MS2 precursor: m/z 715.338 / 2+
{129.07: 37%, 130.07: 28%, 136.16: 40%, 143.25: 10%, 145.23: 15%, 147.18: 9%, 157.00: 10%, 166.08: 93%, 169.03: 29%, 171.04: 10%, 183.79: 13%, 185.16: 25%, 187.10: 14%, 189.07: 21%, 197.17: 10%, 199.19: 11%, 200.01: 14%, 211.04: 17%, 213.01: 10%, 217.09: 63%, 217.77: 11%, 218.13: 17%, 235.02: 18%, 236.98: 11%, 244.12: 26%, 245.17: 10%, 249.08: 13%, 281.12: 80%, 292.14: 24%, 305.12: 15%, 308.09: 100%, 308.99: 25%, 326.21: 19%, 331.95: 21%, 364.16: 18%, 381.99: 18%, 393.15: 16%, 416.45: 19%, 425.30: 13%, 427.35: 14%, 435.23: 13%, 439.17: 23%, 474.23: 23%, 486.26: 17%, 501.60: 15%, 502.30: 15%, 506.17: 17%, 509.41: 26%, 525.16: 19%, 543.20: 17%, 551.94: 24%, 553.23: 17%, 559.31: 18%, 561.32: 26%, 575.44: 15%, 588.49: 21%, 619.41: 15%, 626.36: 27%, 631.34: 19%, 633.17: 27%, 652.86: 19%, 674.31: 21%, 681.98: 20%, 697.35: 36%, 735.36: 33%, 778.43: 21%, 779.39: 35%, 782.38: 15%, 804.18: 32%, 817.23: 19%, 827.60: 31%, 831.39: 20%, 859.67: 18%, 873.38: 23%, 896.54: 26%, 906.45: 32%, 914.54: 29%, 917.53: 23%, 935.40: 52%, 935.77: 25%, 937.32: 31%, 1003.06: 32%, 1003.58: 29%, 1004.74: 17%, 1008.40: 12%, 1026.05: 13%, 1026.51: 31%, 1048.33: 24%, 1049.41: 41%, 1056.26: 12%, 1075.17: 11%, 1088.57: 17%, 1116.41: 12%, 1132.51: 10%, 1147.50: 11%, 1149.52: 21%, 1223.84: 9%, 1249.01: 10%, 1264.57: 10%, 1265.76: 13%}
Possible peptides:
1) DKVSLTC(+57.02)MITDF | confident
Elemental formula: C61H100N14O21S2
Measured neutral mass: 1428.661 Da
Order not shown by the fragments: D1-K2, V3-L5, T6-M8, I9-T10
Peak assignments: 166.08: y1 | 244.12: b2 | 281.12: y2 | 326.21: b3-NH3 | 364.16: y3-H2O | 543.20: b5 | 626.36: y5 or b6-H2O | 935.40: b8 | 1132.51: b10-NH3 | 1149.52: b10 | 1264.57: b11

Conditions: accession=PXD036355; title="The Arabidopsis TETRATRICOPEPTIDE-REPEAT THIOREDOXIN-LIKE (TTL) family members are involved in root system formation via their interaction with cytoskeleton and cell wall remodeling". This one is from Arabidopsis thaliana. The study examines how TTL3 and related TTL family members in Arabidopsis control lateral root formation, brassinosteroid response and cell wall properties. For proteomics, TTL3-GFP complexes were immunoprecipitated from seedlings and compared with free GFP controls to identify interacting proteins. The sample: material: seedlings (2-week-old); extract: anti-GFP immunoprecipitate. Peptides were generated by digestion with trypsin. Recorded on Orbitrap Fusion. Low-resolution MS/MS; allow 0.5 m/z on fragment masses.